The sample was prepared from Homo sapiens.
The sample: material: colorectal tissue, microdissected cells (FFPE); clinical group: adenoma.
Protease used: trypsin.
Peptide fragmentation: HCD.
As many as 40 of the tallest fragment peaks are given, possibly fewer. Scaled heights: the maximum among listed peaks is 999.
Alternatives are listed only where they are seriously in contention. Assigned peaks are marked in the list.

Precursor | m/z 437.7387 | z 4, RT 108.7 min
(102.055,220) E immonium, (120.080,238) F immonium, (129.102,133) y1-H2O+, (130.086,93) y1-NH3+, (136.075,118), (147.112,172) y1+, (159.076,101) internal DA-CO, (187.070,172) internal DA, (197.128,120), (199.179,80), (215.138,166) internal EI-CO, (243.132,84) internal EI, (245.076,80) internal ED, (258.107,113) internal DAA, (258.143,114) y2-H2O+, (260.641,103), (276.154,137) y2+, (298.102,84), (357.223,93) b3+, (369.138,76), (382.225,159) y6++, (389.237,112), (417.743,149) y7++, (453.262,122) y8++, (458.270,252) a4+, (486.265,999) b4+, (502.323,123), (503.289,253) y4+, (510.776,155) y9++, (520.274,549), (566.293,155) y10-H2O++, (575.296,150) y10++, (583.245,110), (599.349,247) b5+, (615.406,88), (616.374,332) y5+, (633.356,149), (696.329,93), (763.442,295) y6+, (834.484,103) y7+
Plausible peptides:
1. RISEIEDAAFLAREK - very strong
Modifications: none | Theoretical neutral mass: 1746.9264 Da | Share of listed intensity explained: 75% | Protein's organism: Homo sapiens | Stretches of unproven order: R1-S3, A12-R13